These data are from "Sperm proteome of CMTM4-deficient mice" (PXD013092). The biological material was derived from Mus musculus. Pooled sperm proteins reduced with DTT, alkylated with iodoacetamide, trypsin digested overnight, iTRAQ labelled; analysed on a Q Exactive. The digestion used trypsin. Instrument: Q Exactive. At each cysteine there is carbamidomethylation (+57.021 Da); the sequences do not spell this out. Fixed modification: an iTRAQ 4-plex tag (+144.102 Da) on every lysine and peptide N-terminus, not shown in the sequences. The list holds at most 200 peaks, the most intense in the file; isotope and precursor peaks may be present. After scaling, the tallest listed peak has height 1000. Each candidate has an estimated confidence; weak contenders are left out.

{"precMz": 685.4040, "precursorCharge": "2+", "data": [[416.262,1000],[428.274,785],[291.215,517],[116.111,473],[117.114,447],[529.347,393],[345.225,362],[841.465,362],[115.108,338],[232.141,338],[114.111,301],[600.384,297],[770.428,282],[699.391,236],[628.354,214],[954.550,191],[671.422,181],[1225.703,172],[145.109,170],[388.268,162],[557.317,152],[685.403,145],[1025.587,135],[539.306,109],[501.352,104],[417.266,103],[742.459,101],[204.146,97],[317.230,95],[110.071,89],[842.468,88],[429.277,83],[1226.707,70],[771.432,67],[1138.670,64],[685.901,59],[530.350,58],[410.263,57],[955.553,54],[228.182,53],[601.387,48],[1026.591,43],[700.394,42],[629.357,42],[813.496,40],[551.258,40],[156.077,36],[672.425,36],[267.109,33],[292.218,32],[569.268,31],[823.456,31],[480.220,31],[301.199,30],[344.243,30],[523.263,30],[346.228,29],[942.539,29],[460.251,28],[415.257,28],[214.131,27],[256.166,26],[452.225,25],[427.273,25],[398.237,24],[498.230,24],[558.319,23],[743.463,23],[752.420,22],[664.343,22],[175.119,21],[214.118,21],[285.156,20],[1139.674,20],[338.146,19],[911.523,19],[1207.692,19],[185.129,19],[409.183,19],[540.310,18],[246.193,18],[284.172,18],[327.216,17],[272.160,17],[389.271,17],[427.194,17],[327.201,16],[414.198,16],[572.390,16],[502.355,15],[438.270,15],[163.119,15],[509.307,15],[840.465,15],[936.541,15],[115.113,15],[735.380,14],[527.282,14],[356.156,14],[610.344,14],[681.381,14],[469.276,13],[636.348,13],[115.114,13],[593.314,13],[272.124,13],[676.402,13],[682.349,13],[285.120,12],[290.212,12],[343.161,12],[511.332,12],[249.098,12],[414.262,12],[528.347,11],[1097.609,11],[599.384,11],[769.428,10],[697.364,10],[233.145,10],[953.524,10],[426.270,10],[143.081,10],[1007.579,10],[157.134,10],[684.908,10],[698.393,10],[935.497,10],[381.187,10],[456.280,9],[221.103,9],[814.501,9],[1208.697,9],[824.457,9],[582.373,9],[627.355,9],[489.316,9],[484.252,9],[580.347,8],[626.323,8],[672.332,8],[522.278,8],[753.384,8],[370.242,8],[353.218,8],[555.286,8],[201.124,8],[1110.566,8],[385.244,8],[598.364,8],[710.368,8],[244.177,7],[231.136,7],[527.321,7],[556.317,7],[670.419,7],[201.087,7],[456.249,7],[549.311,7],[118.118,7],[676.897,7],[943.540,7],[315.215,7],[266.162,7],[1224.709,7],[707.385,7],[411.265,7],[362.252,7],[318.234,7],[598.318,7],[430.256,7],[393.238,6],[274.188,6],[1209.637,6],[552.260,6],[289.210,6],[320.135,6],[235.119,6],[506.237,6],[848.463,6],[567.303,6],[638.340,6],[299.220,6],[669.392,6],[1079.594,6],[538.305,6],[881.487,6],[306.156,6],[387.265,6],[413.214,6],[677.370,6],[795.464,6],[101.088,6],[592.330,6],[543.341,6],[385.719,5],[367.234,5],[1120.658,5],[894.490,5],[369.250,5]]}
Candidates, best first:
  SLALAAAAEHK: 99%
Mods: only the fixed ones; Chemical formula: C55[13C]6H104N16[15N]2O17; Intensity explained: 86%; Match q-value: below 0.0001; Source protein: Sperm equatorial segment protein 1 (Spesp1, Q9D5A0); Measured neutral mass: 1368.793 Da; Residues whose order the peaks leave open: none
Identified fragments:
291.215  y1
428.274  y2
557.317  y3
628.354  y4
699.391  y5
770.428  y6
385.719  y6 2+
841.465  y7
954.550  y8
1025.587  y9
1138.670  y10
232.141  b1
345.225  b2
416.262  b3
529.347  b4
600.384  b5
671.422  b6
742.459  b7
813.496  b8
942.539  b9
1079.594  b10
274.188  y1-NH3
410.263  y2-H2O
539.306  y3-H2O
610.344  y4-H2O
681.381  y5-H2O
752.420  y6-H2O
823.456  y7-H2O
936.541  y8-H2O
1007.579  y9-H2O
1120.658  y10-H2O
327.216  b2-H2O
511.332  b4-H2O
582.373  b5-H2O
204.146  a1
317.230  a2
388.268  a3
501.352  a4
572.390  a5
676.402  p-H2O 2+
685.403  p 2+
143.081  int. AA
157.134  int. LA-CO
185.129  int. LA
201.087  int. AE
214.118  int. AAA
249.098  int. EH-H2O
256.166  int. ALA
267.109  int. EH
272.124  int. AAE
285.156  int. AAAA
320.135  int. AEH-H2O
327.201  int. ALAA
338.146  int. AEH
343.161  int. AAAE
369.250  int. LALA
409.183  int. AAEH
110.071  imm(H)
145.109  cleaved tag
114.111  reporter ion
115.108  reporter ion
115.113  reporter ion
115.114  reporter ion
116.111  reporter ion
117.114  reporter ion
118.118  reporter ion 13C
233.145  b1 13C
292.218  y1 13C
318.234  a2 13C
346.228  b2 13C
389.271  a3 13C
411.265  y2-H2O 13C
417.266  b3 13C
429.277  y2 13C
502.355  a4 13C
530.350  b4 13C
540.310  y3-H2O 13C
558.319  y3 13C
601.387  b5 13C
629.357  y4 13C
672.425  b6 13C
685.901  p 2+ 13C
700.394  y5 13C
743.463  b7 13C
771.432  y6 13C
814.501  b8 13C
824.457  y7-H2O 13C
842.468  y7 13C
943.540  b9 13C
955.553  y8 13C
1026.591  y9 13C
1139.674  y10 13C